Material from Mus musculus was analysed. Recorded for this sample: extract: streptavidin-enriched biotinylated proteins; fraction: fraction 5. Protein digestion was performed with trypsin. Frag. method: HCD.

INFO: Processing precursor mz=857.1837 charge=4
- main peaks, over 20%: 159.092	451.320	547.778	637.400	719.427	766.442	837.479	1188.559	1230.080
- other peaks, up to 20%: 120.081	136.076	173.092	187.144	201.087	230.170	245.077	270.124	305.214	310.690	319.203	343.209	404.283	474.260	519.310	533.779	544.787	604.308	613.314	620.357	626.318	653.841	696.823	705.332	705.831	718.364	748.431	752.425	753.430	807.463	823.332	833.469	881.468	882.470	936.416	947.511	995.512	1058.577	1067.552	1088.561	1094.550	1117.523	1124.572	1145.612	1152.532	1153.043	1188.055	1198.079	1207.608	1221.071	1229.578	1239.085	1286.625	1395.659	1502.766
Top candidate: [TMTpro]-VDTVNNM[Oxidation]ADELINSGHSDAATIAEWK[TMTpro]
Match confidence: confident
Modifications: a TMTpro tag on the N-terminus, oxidation on M7 and a TMTpro tag on K26; Chemical formula: C134[13C]14H235N35[15N]4O51S; Mass error: -0.3 ppm; Share of listed intensity explained: 64%; Bonds covered: 13 of 25; From protein: Spectrin beta chain, non-erythrocytic 1 (Sptbn1, Q62261); Species: Mus musculus
Labelled peaks: 451.320 -> y(1)+ | 637.400 -> y(2)+ | 1230.080 -> b(21)-NH3++ | 766.442 -> y(3)+ | 159.092 -> immonium W | 837.479 -> y(4)+ | 719.427 -> b(4)+ | 1229.578 -> b(21)-H2O++ | 833.469 -> b(5)+ | 620.357 -> b(3)+ | 519.310 -> b(2)+ | 748.431 -> y(3)-H2O+ | 1153.043 -> b(19)++ 13C | 947.511 -> b(6)+ | 310.690 -> y(2)-NH3++ | 404.283 -> b(1)+ | 201.087 -> internal-AE | 319.203 -> y(2)++ | 305.214 -> intact tag | 1188.055 -> b(20)++ | 1152.532 -> b(19)++ | 1094.550 -> b(7)+ | 173.092 -> internal-AT | 245.077 -> internal-DE